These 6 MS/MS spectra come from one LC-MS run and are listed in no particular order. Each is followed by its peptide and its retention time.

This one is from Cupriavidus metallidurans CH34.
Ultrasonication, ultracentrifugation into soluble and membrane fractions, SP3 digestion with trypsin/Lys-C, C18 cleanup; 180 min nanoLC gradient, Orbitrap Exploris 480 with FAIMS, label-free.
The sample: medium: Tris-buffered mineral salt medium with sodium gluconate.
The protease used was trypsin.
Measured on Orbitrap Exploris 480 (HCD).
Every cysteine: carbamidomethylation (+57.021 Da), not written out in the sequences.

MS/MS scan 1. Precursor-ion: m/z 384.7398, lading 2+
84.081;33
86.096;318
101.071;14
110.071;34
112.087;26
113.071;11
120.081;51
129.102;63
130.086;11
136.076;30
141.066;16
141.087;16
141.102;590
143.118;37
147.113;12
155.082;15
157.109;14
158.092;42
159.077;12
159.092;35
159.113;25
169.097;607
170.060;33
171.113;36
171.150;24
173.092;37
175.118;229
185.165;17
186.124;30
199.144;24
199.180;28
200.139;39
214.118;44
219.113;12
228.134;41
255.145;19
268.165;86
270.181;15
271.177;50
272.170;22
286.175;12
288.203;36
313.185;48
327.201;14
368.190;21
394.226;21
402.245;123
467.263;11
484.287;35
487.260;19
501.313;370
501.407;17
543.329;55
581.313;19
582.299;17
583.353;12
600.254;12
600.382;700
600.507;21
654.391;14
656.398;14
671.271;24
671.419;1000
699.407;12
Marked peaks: [(175.118, "y1 +R"), (288.203, "y2 +I"), (402.245, "y3 +N"), (501.313, "y4 +V"), (600.382, "y5 +V"), (671.419, "y6 +A"), (169.097, "b2 +PA"), (268.165, "b3 +V"), (157.109, "y1-H2O"), (158.092, "y1-NH3"), (271.177, "y2-NH3"), (484.287, "y4-NH3"), (583.353, "y5-NH3"), (654.391, "y6-NH3"), (141.102, "a2"), (143.118, "internal-AV-CO"), (171.113, "internal-AV"), (171.150, "internal-VV-CO"), (186.124, "internal-VN-CO"), (199.144, "internal-VV"), (200.139, "internal-NI-CO"), (214.118, "internal-VN"), (228.134, "internal-NI"), (270.181, "internal-AVV"), (313.185, "internal-VVN"), (327.201, "internal-VNI"), (86.096, "immonium L/I"), (112.087, "immonium R-NH3")]
Peptide candidates:
1) PAVVNIR, probability 99%
Recorded at 49.6 min

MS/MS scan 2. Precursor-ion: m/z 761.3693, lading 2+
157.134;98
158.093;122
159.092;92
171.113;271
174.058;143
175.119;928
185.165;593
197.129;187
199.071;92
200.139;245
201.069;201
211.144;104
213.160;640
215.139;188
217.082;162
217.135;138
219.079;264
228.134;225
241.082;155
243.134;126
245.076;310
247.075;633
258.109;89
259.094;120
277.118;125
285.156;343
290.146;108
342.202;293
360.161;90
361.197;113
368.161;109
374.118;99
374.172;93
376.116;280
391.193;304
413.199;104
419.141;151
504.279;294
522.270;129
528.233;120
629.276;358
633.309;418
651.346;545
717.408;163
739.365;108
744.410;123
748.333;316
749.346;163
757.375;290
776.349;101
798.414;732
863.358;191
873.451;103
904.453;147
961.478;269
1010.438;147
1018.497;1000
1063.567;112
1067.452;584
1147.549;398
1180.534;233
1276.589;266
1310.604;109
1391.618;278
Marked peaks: [(175.119, "y1 +R"), (361.197, "y2 +W"), (633.309, "y5 +GNT"), (748.333, "y6 +N[Deamidated]"), (863.358, "y7 +D"), (1010.438, "y8 +F"), (1067.452, "y9 +G"), (1180.534, "y10 +I"), (213.160, "b2 +VL"), (342.202, "b3 +E"), (158.093, "y1-NH3"), (185.165, "a2"), (159.092, "immonium W")]
Peptide candidates:
1) VLEIGFDN[Deamidated]GNTWR, probability 99%
Recorded at 100.4 min

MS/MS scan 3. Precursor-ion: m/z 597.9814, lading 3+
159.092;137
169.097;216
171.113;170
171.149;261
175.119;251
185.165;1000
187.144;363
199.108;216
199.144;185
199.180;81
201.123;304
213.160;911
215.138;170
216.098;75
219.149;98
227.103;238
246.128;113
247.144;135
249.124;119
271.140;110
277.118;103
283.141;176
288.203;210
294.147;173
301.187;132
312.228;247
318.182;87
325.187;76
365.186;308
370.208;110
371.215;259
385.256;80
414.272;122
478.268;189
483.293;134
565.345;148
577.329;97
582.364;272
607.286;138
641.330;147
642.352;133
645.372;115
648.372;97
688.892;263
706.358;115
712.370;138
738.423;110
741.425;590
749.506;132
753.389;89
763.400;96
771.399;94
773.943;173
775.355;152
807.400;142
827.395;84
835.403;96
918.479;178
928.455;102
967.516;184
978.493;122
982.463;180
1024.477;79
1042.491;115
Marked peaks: [(294.147, "y2 +M[Oxidation]K"), (365.186, "y3 +A"), (478.268, "y4 +I"), (641.330, "y5 +Y"), (712.370, "y6 +A"), (827.395, "y7 +N[Deamidated]"), (928.455, "y8 +T"), (1042.491, "y9 +N"), (213.160, "b2 +VL"), (312.228, "b3 +V"), (582.364, "b6 +VGN"), (277.118, "y2-NH3"), (301.187, "y3-CH4SO"), (414.272, "y4-CH4SO"), (648.372, "y6-CH4SO"), (763.400, "y7-CH4SO"), (978.493, "y9-CH4SO"), (1024.477, "y9-H2O"), (185.165, "a2"), (271.140, "internal-VGN"), (283.141, "internal-NPA"), (370.208, "internal-VVGN")]
Peptide candidates:
1) VLVVGNPANTN[Deamidated]AYIAM[Oxidation]K, probability 98%
Recorded at 79.9 min

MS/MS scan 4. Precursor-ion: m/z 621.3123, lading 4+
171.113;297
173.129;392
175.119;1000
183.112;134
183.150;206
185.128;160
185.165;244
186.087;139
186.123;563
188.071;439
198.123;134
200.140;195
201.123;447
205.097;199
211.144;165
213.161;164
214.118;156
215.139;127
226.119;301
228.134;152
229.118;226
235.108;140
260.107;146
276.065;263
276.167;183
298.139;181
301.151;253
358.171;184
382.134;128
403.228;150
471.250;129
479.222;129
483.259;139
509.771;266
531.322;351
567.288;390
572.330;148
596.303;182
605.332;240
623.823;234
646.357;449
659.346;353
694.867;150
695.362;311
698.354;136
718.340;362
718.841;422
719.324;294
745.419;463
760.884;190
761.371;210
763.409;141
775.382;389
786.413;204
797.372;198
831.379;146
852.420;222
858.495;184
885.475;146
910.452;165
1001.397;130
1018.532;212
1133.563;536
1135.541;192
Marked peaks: [(175.119, "y1 +R"), (403.228, "y3 +LD"), (531.322, "y4 +K"), (646.357, "y5 +D"), (745.419, "y6 +V"), (858.495, "y7 +L"), (1018.532, "y8 +C"), (509.771, "y8++"), (1133.563, "y9 +D"), (567.288, "y9++"), (623.823, "y10++ +I"), (659.346, "y11++ +A"), (694.867, "y12++ +A"), (229.118, "b2 +VE"), (235.108, "b6+++"), (201.123, "a2"), (382.134, "internal-HED")]
Peptide candidates:
1) VEAHHEDLYAAIDCLVDKLDR, probability 90%
Recorded at 135.9 min

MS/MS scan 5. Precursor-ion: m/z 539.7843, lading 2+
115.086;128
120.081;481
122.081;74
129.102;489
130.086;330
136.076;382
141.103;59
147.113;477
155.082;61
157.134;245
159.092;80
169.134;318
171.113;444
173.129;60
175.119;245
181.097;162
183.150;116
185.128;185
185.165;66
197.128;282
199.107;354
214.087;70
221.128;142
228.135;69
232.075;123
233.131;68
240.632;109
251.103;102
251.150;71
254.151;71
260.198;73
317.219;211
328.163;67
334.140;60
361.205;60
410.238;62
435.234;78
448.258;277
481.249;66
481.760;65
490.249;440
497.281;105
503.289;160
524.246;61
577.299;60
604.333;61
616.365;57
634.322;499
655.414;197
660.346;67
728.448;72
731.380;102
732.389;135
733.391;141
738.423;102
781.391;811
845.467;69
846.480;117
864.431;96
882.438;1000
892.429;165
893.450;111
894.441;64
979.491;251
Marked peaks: [(147.113, "y1 +K"), (260.198, "y2 +L"), (317.219, "y3 +G"), (448.258, "y4 +M"), (577.299, "y5 +E"), (634.322, "y6 +G"), (781.391, "y7 +F"), (882.438, "y8 +T"), (979.491, "y9 +P"), (490.249, "y9++"), (197.128, "b2 +VP"), (129.102, "y1-H2O"), (130.086, "y1-NH3"), (864.431, "y8-H2O"), (169.134, "a2"), (171.113, "internal-GL"), (181.097, "internal-PT-H2O"), (199.107, "internal-PT"), (334.140, "internal-FGE"), (120.081, "immonium F")]
Peptide candidates:
1) VPTFGEMGLK, probability 99%
Recorded at 77.8 min

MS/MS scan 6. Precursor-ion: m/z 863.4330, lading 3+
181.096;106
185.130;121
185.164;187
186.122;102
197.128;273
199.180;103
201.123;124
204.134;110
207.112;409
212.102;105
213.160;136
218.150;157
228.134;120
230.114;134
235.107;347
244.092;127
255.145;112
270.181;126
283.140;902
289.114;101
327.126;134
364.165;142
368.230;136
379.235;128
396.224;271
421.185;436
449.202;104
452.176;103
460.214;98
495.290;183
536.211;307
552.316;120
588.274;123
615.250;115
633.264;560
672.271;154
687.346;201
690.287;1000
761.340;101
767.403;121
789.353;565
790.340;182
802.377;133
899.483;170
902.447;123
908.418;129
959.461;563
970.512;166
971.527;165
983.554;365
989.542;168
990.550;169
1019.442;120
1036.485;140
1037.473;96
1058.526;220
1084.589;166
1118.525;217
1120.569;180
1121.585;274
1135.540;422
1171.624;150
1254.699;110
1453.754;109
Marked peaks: [(204.134, "y2 +GK"), (364.165, "y3 +C"), (421.185, "y4 +G"), (536.211, "y5 +N[Deamidated]"), (633.264, "y6 +P"), (690.287, "y7 +G"), (789.353, "y8 +V"), (902.447, "y9 +I"), (959.461, "y10 +G"), (1058.526, "y11 +V"), (1171.624, "y12 +L"), (1453.754, "y15 +PGQ"), (235.107, "b2 +SF"), (449.202, "b4 +VD"), (761.340, "b7 +PTN"), (908.418, "b8 +F"), (1036.485, "b9 +Q"), (1135.540, "b10 +V"), (186.122, "y2-H2O"), (1019.442, "b9-NH3"), (1118.525, "b10-NH3"), (207.112, "a2"), (185.164, "internal-LV-CO"), (197.128, "internal-VP"), (213.160, "internal-LV"), (228.134, "internal-QV"), (270.181, "internal-LVG"), (283.140, "internal-PGQ"), (396.224, "internal-PGQL"), (495.290, "internal-PGQLV"), (552.316, "internal-PGQLVG"), (588.274, "internal-PTNFQ"), (687.346, "internal-PTNFQV")]
Peptide candidates:
1) SFVDPTNFQVPGQLVGIVGPN[Deamidated]GCGK, probability 99%
Recorded at 138.7 min